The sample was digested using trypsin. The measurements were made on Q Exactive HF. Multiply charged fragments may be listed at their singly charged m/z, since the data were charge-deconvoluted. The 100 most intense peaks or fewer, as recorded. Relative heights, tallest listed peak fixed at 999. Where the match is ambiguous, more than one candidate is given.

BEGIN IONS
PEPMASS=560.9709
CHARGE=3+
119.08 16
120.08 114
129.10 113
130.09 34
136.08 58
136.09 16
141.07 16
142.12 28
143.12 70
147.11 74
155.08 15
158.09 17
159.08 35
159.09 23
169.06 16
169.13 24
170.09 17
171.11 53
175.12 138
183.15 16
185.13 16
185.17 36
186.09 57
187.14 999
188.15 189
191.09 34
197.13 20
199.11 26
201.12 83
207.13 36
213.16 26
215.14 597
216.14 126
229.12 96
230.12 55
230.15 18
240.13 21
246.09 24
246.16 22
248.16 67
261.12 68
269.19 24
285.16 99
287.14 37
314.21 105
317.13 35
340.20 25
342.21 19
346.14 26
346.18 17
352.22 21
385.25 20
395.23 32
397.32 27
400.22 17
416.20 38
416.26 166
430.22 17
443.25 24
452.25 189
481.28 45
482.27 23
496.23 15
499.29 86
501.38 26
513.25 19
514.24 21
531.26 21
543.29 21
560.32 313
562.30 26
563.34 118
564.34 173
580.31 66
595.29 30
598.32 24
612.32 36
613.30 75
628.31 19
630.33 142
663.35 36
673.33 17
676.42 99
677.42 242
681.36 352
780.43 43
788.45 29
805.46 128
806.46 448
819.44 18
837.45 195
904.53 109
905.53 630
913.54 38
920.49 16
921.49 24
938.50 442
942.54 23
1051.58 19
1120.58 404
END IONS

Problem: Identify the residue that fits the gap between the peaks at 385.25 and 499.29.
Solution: Between the peaks lies a gap of 114.04, matching asparagine (N), for which the residue mass is 114.04.

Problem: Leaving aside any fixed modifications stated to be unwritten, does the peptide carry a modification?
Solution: No, there is none to report.

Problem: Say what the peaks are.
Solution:
147.11  y(1)+ +K
248.16  y(2)+ +T
395.23  y(3)+ +F
452.25  y(4)+ +G
580.31  y(5)+ +Q
681.36  y(6)+ +T
780.43  y(7)+ +V
837.45  y(8)+ +G
938.50  y(9)+ +T
1051.58  y(10)+ +I
215.14  b(2)+ +TL
314.21  b(3)+ +V
385.25  b(4)+ +A
499.29  b(5)+ +N
630.33  b(6)+ +M
129.10  y(1)-H2O+
130.09  y(1)-NH3+
230.15  y(2)-H2O+
663.35  y(6)-H2O+
819.44  y(8)-H2O+
920.49  y(9)-H2O+
197.13  b(2)-H2O+
481.28  b(5)-H2O+
482.27  b(5)-NH3+
612.32  b(6)-H2O+
613.30  b(6)-NH3+
187.14  a(2)+
141.07  int(TG-H2O)
143.12  int(VA-CO)
158.09  int(AN-CO)
159.08  int(TG)
171.11  int(VA)
185.17  int(LV-CO)
186.09  int(AN)
201.12  int(VT)
213.16  int(LV)
230.12  int(TQ)
246.09  int(NM)
285.16  int(VAN)
287.14  int(TQG)
317.13  int(ANM)
346.18  int(MIT)
416.20  int(VANM)
430.22  int(ANMI)
120.08  immonium F
188.15  a(2)+ 13C
216.14  b(2)+ 13C

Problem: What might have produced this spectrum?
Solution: TLVANMITGVTQGFTK
Confidence: almost certain, 99%